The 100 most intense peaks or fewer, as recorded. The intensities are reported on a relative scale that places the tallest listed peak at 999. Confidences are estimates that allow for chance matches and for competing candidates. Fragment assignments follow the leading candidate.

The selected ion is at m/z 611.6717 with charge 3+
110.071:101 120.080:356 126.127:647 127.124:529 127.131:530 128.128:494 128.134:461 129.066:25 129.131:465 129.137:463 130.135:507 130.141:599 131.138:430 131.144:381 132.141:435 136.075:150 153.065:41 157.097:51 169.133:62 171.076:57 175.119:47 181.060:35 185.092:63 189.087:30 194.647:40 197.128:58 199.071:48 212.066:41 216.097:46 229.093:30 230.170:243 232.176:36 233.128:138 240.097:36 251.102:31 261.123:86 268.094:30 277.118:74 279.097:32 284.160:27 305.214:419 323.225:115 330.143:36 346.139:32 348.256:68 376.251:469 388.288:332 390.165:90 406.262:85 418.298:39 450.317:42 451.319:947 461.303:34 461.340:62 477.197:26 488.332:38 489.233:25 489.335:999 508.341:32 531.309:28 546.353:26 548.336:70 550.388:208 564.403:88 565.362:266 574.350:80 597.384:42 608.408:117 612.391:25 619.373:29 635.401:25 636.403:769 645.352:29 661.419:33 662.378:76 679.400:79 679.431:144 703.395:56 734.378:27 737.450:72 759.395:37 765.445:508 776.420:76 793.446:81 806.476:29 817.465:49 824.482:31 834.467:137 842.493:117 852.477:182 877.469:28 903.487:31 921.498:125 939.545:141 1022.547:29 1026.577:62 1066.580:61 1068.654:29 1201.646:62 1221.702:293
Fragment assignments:
120.080	imm(F)
126.127	reporter ion
127.124	reporter ion
127.131	reporter ion
128.128	reporter ion
128.134	reporter ion
129.131	reporter ion
129.137	reporter ion
130.135	reporter ion
130.141	reporter ion
131.138	reporter ion
131.144	reporter ion
132.141	reporter ion
171.076	int. ST-H2O
189.087	int. ST
216.097	int. TN
229.093	int. NN
277.118	int. FE
305.214	whole tag
348.256	a1+
376.251	b1+
451.319	y1+
461.340	a2+
489.335	b2+
548.336	y2-NH3+
565.362	y2+
608.408	a3+
636.403	b3+
662.378	y3-NH3+
679.400	y3+
737.450	a4+
765.445	b4+
776.420	y4-NH3+
793.446	y4+
824.482	a5+
834.467	b5-H2O+
852.477	b5+
877.469	y5-NH3+
921.498	b6-H2O+
1022.547	b7-H2O+
ID: [TMTpro]-ALFESSTNNNK[TMTpro]
Confidence: confident
Close rivals: nothing close
Chemical formula: C67[13C]14H131N17[15N]4O26 | Calculated monoisotopic mass: 1831.9925 Da | Error: +0.4 ppm | Intensity explained: 75% | Species: Mus musculus | Stretches of unproven order: S6-T7

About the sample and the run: Biological source: Mus musculus. Experimental condition: material: chondrocytes; extract: total protein (unenriched); fraction: 11. Proteins were proteolysed with trypsin. The mass spectrometer used for acquisition was Orbitrap Fusion Lumos.